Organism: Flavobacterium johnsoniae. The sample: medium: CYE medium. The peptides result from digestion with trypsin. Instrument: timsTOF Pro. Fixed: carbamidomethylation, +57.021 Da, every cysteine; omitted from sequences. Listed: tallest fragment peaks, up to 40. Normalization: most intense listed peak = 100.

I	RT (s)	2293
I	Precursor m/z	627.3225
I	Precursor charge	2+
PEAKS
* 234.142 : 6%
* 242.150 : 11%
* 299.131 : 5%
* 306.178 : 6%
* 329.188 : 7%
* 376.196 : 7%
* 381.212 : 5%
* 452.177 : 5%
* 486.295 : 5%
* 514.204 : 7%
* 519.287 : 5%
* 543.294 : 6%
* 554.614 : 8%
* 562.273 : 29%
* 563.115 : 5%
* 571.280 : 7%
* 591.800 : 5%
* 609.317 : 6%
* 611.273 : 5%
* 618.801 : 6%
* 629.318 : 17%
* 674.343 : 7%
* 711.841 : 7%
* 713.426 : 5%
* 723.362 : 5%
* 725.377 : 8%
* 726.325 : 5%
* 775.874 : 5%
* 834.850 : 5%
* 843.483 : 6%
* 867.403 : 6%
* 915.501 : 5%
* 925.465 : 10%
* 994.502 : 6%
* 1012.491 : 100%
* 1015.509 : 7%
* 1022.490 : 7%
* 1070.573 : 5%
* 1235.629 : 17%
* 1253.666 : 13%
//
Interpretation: LQSTTNLDFSK
Certainty: 0.99
Modifications: none | Termini: one end was not made by the enzyme | Order not fixed by the main ion series: L1-Q2, L7-D8, S10-K11
Labelled peaks: [(234.142, "y2"), (242.150, "b2"), (329.188, "b3"), (381.212, "y3"), (562.273, "y10-17^2"), (609.317, "y5"), (618.801, "prec-17^2"), (723.362, "y6"), (925.465, "y8"), (994.502, "y9-18"), (1012.491, "y9")]